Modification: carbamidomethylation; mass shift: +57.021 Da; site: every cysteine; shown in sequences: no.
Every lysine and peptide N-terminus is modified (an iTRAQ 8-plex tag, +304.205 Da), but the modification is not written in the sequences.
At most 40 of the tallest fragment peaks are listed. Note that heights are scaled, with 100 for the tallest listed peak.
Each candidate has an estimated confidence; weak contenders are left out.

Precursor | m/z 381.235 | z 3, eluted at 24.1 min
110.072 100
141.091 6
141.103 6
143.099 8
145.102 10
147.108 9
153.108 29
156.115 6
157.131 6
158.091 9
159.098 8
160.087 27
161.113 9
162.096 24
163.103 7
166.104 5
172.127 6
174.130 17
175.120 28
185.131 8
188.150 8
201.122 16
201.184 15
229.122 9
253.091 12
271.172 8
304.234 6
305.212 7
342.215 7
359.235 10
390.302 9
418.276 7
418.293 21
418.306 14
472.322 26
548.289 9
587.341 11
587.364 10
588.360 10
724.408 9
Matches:
- IHDLALR, high
Calculated mass: 1140.6922 Da
Explained intensity: 46%
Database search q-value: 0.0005
Species: Mus musculus
Measured neutral mass: 1140.683 Da
Order taken from the database: A5-L6
Peak annotations:
110.07	H immonium
158.09	y1-NH3
175.12	y1
253.09	HD internal
271.17	y2-NH3
305.21	whole tag
342.22	y3-NH3
359.24	y3
390.30	a1
418.29	b1
472.32	y4
587.34	y5
724.41	y6

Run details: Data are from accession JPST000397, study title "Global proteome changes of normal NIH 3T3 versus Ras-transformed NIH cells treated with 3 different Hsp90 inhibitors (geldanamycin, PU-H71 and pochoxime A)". This sample is of Mus musculus origin. Recorded for this sample: material: cultured fibroblast cells; time: 24 h treatment; medium: DMEM with 10% fetal bovine serum; mixed in run: normal NIH-3T3 and Ras-transformed NIH-3T3 cells treated with vehicle (DMSO), geldanamycin, PU-H71 or pochoxime A. Digestion was done with trypsin. Measurements were performed with TripleTOF 5600 as the instrument.